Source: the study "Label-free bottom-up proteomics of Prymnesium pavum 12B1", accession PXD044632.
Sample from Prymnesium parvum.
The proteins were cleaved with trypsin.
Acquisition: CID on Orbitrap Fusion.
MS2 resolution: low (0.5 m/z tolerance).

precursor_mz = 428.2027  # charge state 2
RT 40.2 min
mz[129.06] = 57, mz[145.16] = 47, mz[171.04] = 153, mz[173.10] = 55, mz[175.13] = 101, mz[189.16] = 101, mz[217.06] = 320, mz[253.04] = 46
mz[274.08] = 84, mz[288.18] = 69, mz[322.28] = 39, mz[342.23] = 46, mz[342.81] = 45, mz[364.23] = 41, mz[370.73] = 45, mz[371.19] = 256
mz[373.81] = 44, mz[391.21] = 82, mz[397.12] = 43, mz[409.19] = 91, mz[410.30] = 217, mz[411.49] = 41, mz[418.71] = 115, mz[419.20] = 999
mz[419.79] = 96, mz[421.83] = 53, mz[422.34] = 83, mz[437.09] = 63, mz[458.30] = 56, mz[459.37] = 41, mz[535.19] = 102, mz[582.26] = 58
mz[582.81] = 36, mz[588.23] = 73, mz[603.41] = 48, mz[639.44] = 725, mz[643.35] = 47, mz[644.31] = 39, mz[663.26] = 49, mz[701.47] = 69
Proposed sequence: TDGYMIR
ID confidence: confident, 99%
Elemental formula: C36H58N10O12S
Calculated monoisotopic mass: 854.3956 Da
Explained intensity: 35%
Cleavages seen: 5 of 6
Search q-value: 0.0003
Source protein: Carbamoyl-phosphate synthase (glutamine-hydrolyzing) (AB1Y20_015083, A0AB34JXG6)
Location: 1484-1490
Observed mass: 854.391 Da
Ions assigned:
175.13	y1
189.16	a2
217.06	b2
274.08	b3
288.18	y2
409.19	a4
437.09	b4
582.26	y4
639.44	y5
663.26	b6-H2O